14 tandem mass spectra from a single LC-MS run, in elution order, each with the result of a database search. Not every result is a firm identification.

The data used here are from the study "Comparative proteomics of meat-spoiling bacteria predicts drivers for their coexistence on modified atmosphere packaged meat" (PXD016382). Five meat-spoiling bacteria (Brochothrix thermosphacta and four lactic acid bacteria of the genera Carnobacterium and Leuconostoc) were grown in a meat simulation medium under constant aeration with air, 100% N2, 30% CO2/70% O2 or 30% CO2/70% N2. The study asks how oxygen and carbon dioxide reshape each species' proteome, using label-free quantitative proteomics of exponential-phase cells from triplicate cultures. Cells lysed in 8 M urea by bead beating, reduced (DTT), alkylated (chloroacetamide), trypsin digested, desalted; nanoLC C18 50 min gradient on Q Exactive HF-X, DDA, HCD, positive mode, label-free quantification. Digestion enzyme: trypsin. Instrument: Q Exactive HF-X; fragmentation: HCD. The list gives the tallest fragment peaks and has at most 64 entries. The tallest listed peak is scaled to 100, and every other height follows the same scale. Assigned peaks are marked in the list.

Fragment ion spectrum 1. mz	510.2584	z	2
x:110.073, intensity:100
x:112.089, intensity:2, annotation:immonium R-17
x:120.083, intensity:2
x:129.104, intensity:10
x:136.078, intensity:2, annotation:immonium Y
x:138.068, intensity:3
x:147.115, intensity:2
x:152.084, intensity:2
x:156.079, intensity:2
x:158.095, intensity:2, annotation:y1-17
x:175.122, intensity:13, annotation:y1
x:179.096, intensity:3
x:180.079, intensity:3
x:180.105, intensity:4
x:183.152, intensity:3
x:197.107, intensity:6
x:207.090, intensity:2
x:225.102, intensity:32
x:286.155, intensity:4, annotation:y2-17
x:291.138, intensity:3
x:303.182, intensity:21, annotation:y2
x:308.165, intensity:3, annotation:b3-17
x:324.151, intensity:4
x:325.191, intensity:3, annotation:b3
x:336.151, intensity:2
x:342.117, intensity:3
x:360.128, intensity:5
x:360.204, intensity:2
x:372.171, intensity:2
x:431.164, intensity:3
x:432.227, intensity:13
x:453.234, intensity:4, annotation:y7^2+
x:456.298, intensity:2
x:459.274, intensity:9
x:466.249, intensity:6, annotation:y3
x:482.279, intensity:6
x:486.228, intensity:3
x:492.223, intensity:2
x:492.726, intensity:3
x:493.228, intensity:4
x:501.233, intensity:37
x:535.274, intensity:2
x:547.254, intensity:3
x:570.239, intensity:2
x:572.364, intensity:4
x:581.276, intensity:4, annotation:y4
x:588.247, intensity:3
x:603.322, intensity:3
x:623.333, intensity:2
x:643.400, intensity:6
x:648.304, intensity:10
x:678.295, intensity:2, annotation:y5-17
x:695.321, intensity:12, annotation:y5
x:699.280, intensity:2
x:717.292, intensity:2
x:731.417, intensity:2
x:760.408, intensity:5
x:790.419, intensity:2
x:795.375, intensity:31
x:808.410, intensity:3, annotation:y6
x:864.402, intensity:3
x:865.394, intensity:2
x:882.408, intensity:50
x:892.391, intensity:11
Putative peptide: NPINN[Deamidated]YQR, 0.98

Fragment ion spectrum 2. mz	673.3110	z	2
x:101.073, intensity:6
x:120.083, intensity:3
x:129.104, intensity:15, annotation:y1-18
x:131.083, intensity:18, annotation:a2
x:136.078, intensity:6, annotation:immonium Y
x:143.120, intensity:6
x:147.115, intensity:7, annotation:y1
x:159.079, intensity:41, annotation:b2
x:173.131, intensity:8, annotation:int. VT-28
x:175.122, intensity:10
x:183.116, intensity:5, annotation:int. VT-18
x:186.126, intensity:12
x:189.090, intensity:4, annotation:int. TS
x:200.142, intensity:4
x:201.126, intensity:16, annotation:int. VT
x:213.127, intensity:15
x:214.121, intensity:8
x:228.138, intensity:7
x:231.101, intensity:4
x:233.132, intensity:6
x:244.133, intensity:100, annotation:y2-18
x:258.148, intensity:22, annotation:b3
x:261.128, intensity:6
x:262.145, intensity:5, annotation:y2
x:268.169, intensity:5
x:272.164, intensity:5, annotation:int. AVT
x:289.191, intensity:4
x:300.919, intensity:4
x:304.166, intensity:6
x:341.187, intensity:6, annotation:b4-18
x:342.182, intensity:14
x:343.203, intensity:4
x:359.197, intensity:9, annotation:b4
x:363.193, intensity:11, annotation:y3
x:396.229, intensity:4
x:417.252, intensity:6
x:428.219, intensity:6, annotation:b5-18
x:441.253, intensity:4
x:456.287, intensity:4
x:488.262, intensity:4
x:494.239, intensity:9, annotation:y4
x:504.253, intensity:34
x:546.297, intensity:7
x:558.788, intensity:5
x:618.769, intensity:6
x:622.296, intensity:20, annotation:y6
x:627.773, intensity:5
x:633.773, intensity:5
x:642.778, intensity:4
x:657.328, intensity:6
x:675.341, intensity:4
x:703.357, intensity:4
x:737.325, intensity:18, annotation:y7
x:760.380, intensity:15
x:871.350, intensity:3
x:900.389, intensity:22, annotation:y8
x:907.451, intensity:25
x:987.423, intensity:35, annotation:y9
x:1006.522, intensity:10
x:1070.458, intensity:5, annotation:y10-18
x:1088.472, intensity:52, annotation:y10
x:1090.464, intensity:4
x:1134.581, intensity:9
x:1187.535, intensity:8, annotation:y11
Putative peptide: SAVTSYDGAMTDK, 0.99

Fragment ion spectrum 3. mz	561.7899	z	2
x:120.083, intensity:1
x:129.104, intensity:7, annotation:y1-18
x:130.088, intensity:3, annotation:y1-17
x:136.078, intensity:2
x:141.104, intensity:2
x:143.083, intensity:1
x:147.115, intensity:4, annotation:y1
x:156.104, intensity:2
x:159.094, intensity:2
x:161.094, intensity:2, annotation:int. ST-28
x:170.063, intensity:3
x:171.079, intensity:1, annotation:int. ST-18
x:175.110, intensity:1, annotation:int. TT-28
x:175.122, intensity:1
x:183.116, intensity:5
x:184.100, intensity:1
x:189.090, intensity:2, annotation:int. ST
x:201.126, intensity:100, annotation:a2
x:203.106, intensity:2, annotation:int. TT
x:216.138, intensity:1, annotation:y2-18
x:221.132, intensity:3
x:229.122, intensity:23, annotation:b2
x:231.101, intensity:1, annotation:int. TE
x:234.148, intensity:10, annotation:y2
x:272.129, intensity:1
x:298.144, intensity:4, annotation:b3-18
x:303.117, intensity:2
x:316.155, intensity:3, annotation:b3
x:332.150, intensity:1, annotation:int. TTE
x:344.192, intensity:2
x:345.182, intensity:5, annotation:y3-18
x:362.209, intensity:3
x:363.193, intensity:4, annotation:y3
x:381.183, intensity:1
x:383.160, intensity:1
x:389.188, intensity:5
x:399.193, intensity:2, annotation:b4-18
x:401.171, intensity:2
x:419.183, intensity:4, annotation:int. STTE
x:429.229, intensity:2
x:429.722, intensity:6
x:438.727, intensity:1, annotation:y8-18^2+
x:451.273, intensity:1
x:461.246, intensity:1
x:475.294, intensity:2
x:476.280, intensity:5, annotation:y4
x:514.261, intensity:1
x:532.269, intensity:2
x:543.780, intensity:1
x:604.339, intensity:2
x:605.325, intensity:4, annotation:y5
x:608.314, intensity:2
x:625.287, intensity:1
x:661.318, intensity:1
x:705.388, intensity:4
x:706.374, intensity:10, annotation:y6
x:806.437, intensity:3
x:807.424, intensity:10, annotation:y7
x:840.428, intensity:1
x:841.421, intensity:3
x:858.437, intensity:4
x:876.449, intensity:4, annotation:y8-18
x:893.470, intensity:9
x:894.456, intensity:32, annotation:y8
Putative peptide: DLSTTEIQ[Deamidated]SK, 0.95

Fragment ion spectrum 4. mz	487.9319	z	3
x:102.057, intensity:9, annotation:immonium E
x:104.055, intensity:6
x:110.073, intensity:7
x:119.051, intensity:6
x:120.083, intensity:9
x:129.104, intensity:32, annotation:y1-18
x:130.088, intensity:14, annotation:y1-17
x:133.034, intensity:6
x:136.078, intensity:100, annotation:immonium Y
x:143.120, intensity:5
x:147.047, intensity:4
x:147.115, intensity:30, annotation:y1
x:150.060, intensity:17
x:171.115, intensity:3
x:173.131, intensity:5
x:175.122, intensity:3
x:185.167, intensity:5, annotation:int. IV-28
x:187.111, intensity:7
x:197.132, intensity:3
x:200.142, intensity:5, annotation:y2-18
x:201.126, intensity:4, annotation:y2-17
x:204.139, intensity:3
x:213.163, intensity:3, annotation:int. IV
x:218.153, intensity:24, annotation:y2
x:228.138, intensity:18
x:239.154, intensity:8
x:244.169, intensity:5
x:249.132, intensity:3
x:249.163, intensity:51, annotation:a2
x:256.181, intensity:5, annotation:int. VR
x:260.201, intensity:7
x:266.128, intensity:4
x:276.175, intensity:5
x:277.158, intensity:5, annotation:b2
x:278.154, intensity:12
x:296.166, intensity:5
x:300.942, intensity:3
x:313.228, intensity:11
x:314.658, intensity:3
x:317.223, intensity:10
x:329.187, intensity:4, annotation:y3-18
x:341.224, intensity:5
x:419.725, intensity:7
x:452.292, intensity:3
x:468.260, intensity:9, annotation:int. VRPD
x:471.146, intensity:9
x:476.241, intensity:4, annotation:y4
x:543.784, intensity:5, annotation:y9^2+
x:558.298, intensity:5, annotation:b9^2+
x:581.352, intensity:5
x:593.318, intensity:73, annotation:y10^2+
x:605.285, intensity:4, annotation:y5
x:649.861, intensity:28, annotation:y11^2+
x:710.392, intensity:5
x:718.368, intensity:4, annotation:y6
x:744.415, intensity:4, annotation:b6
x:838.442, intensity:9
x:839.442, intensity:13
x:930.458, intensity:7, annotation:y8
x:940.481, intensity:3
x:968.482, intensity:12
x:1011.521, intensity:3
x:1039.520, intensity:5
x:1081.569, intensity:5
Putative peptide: YIVRPDIEEEAK, 0.99

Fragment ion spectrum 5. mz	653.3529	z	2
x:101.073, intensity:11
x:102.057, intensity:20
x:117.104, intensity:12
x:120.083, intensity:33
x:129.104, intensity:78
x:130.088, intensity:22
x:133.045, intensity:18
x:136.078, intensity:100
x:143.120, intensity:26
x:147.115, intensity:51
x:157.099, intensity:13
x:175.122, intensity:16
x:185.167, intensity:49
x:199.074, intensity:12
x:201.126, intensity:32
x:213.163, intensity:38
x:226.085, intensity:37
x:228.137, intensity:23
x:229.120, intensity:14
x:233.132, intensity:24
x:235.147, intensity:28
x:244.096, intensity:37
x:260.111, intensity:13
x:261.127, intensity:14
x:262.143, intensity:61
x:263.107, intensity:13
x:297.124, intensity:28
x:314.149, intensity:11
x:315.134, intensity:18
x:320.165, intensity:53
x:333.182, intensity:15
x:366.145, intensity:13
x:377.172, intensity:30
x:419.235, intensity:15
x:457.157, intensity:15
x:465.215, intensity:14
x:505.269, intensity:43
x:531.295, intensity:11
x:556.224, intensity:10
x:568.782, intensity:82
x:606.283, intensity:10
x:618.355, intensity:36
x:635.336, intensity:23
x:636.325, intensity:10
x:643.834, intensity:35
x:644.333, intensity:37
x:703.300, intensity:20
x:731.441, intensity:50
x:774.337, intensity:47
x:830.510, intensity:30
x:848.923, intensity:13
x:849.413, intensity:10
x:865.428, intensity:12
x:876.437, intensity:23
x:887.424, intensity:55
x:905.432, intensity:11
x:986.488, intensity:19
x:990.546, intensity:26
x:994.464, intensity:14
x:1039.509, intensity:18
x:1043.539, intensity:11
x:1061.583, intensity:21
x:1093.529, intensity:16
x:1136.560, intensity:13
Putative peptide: unidentified

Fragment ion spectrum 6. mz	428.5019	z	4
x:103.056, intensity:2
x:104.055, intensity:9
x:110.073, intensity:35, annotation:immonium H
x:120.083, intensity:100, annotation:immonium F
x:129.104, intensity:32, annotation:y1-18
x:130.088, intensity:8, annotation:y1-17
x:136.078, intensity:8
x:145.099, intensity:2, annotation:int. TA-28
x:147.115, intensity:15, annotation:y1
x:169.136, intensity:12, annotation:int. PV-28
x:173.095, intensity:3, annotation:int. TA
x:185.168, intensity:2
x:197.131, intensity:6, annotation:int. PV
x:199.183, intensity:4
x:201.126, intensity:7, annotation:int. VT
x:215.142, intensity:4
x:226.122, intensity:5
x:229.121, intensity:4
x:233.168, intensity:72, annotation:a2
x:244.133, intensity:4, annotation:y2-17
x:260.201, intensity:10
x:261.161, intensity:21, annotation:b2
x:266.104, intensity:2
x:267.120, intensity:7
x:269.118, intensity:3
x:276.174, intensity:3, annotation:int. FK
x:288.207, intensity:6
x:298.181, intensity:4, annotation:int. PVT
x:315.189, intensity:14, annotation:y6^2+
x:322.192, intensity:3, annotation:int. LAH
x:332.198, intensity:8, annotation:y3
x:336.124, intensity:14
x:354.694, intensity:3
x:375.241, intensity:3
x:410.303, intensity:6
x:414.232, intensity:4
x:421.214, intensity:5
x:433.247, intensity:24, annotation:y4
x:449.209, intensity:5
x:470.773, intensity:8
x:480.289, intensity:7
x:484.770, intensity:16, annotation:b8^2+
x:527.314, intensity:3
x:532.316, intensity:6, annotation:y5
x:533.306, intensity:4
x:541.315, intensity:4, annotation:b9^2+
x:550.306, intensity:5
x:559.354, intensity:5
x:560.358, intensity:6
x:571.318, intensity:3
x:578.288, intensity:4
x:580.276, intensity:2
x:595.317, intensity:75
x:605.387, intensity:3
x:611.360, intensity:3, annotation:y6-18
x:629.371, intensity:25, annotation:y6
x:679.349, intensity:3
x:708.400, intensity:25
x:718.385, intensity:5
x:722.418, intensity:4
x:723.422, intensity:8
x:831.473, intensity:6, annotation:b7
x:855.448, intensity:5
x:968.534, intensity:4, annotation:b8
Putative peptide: LFKEELAHIPVTANK selected as M+1, 0.99

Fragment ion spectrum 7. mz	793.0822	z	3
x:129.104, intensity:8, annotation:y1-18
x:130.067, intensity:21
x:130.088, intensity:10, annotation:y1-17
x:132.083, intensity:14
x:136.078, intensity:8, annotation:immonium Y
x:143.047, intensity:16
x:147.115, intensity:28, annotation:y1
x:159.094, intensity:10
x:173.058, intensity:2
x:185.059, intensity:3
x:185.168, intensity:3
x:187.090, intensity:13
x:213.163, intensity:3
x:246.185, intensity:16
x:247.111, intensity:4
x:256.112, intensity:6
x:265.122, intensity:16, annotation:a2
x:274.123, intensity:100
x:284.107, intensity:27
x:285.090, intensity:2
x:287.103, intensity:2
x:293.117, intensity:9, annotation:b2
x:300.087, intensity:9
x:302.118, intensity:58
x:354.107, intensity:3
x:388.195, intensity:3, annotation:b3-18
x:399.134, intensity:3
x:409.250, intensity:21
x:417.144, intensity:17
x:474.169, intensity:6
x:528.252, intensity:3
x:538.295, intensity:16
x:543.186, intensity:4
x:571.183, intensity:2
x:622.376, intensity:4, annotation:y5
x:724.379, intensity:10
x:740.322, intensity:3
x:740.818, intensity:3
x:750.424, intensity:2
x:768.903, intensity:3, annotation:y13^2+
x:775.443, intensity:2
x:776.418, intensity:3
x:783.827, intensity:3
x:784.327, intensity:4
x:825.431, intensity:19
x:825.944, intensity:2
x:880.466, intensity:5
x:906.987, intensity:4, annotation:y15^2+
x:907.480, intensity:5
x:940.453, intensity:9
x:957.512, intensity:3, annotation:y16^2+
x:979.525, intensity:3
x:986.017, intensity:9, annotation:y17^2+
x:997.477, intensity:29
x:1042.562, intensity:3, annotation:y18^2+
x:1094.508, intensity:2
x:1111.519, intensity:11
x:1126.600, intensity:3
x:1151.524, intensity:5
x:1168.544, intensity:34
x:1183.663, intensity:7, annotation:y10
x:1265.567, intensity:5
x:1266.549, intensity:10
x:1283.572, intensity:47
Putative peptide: EYLGTYLSEHPLTSYPHQLK selected as M+1, 0.90

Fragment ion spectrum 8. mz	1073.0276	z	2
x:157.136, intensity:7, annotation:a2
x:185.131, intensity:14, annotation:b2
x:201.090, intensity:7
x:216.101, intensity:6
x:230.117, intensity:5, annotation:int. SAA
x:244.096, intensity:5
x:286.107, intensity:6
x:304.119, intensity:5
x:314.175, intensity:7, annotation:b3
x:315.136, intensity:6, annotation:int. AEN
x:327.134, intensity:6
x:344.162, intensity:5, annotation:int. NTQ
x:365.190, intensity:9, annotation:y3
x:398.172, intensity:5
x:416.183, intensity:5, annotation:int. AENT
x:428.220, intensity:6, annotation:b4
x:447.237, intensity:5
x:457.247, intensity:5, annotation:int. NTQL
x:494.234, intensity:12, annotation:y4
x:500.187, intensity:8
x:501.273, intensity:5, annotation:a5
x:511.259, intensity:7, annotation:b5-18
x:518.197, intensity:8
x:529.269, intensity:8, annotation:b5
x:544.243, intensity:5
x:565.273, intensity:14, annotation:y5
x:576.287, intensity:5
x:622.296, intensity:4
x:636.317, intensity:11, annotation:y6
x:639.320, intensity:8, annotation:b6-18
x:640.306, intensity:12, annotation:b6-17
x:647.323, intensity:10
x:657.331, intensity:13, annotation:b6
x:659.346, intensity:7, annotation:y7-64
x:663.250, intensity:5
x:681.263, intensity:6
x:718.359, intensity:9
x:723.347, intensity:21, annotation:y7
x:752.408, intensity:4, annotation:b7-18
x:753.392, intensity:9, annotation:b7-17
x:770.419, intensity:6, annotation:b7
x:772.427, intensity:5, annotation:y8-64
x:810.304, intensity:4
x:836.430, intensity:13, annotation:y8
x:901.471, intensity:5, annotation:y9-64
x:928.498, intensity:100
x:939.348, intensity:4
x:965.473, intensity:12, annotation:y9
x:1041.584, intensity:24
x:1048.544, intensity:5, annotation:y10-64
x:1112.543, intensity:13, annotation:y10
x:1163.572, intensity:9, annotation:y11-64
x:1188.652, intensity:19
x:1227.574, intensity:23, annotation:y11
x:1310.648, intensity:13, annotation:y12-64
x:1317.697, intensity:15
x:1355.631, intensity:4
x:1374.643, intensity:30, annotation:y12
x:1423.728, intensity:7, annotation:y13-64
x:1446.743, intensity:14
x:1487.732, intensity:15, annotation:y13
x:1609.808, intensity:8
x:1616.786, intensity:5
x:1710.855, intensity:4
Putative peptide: IAENTQLFDFELSAAEM[Oxidation]AK selected as M+1, 0.99

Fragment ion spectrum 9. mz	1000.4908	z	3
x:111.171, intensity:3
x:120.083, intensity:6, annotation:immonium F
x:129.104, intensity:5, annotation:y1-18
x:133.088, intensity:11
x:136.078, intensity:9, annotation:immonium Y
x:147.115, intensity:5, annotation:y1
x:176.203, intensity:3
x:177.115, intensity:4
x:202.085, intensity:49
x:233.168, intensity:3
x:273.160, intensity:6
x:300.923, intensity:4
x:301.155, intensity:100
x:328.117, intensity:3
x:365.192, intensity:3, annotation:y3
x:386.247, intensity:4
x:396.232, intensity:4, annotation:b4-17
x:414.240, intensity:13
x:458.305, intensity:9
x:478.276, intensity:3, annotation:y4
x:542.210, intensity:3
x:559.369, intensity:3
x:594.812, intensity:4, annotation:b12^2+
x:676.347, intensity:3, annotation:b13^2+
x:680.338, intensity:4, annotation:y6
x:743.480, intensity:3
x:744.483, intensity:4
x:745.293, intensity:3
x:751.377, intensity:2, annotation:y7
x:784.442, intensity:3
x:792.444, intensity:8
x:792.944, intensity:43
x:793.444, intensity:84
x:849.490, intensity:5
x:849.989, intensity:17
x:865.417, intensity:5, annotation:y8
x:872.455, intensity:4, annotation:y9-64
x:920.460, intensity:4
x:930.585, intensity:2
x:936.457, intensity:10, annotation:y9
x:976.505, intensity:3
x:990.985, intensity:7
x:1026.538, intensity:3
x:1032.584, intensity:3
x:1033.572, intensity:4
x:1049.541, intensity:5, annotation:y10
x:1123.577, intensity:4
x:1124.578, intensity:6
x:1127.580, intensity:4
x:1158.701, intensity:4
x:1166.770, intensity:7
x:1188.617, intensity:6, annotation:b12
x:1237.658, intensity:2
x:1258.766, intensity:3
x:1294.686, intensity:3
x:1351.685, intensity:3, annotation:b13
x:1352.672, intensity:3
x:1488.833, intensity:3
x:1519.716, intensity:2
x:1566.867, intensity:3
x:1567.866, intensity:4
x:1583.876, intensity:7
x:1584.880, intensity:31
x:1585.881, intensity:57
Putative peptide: KAVNPATGSQYAYMFDGFIANASDIM[Oxidation]AK selected as M+2, 0.90

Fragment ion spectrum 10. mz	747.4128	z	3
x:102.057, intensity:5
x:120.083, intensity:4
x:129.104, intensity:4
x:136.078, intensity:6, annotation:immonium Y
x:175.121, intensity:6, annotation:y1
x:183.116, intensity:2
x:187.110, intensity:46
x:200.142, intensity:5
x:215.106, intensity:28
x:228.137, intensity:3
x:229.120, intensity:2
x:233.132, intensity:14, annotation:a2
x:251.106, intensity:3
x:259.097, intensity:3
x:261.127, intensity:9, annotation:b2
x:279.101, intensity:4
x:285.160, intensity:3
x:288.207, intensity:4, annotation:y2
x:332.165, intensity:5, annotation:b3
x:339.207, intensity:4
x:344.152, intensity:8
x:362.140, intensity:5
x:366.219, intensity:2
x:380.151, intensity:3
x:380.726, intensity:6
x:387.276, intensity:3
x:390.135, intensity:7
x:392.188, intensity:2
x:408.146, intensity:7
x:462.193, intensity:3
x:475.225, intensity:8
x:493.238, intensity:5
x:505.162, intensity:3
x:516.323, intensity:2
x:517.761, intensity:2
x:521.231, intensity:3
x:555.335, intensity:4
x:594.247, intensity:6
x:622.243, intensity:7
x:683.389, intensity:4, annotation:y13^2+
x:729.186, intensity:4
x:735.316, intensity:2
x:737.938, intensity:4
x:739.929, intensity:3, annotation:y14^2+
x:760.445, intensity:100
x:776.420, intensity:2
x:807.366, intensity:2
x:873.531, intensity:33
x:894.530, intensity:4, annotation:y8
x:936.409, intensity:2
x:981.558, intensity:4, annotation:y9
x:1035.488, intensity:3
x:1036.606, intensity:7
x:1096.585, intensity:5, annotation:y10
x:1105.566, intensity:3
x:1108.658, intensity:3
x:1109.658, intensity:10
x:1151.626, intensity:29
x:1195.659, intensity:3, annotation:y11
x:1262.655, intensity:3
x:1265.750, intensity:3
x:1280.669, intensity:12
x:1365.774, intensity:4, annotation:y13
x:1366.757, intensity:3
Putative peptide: PYATDTLLGLVDSPHTALSLR, 0.90

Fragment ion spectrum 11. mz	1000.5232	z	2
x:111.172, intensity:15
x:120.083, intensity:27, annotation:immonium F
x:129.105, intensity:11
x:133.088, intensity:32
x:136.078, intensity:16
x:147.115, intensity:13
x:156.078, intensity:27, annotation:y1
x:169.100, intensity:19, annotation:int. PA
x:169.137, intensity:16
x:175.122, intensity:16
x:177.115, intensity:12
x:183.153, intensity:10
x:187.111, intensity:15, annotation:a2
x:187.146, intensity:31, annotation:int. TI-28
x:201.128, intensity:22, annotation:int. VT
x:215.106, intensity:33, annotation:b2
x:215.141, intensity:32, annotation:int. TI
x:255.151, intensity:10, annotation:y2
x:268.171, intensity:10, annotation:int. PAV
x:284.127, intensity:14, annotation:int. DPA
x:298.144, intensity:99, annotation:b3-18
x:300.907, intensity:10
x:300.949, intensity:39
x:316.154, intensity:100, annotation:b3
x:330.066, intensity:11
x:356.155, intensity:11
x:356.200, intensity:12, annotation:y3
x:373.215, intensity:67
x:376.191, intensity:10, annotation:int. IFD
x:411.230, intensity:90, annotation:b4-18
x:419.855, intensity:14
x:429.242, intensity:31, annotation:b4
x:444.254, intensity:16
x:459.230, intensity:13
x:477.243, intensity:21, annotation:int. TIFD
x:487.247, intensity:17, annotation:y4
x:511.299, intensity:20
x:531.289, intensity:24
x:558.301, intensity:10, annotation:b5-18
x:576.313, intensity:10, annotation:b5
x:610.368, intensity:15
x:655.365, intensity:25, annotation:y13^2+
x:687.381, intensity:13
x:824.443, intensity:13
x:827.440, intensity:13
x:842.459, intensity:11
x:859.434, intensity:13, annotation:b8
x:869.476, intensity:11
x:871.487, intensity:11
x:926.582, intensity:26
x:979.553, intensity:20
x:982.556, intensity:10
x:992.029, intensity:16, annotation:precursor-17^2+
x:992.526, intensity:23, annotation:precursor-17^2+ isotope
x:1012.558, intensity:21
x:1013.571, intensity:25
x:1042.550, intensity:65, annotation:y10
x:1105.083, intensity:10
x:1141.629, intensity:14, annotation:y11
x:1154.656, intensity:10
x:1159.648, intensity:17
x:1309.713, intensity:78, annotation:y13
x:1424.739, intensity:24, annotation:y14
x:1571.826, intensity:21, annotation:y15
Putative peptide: DVTIFDPAVGTGNLLMTVH, 0.99

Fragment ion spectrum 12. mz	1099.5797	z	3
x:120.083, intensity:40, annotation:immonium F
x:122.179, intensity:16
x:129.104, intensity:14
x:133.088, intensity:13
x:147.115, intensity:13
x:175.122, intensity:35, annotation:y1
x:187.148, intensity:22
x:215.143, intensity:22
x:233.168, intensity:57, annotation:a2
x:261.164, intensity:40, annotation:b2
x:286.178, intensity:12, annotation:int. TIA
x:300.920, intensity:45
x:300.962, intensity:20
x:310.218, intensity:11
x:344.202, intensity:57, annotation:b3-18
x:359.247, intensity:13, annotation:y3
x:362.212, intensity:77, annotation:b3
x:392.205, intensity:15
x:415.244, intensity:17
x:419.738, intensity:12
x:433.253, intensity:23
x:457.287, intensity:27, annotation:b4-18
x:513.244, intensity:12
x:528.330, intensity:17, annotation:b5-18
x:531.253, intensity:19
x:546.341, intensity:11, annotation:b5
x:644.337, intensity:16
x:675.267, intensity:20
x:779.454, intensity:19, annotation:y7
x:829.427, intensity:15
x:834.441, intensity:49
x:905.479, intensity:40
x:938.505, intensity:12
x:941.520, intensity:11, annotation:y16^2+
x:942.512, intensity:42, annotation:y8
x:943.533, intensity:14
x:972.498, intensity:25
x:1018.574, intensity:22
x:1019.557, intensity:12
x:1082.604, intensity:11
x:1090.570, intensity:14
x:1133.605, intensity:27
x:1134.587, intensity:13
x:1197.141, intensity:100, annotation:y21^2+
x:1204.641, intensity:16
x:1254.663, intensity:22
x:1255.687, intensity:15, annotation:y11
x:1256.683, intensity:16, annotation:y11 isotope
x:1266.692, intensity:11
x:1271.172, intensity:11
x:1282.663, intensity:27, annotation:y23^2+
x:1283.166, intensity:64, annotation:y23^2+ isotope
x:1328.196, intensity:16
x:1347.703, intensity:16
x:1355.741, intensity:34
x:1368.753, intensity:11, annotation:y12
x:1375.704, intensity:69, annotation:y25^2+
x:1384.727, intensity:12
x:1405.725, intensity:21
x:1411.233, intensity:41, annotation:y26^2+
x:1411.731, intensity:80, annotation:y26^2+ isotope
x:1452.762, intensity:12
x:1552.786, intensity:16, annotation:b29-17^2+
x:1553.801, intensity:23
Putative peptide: FITIAGEGNPNTAQFTHQIEALYGLSYAIR selected as M+1, 0.85

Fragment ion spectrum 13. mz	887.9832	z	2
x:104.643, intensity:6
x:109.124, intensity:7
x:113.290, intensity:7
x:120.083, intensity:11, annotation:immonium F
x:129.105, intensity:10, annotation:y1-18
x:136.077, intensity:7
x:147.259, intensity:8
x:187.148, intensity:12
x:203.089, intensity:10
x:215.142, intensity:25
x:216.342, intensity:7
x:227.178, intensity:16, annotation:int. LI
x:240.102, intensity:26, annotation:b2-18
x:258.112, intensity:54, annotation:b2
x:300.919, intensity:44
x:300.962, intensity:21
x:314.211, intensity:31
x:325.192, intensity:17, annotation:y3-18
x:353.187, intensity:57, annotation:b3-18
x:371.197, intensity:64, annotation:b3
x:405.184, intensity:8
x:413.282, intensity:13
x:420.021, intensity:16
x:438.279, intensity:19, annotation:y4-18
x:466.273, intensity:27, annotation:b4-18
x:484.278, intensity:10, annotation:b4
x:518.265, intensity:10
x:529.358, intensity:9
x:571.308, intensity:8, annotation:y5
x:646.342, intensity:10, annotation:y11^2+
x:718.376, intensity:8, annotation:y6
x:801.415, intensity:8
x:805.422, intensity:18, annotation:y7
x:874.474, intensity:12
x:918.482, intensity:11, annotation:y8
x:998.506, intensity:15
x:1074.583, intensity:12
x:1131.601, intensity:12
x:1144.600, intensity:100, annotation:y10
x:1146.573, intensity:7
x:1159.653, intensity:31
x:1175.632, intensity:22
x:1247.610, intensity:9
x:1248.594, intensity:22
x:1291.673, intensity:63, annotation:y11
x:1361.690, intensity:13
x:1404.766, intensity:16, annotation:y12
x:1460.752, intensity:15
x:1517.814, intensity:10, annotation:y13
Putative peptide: EQLIFPEISFDLVD[Dehydrated]K, 0.45 or EQLIFPEISFD[Dehydrated]LVDK, 0.40

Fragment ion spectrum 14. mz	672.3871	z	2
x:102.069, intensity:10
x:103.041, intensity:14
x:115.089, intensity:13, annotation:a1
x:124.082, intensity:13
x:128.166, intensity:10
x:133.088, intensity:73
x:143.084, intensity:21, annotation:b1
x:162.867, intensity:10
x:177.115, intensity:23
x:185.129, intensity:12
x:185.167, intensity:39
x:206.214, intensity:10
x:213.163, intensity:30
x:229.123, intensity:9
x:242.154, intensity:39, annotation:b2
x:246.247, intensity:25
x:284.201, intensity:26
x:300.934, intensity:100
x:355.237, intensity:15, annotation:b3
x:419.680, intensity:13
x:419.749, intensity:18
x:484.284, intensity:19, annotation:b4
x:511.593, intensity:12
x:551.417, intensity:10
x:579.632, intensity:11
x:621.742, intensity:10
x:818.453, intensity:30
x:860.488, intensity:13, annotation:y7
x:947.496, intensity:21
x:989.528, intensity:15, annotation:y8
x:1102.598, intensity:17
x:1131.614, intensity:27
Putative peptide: [Carbamyl]-VVIEIIETEQK, 0.35 or LVALEGLAFDAPK, 0.15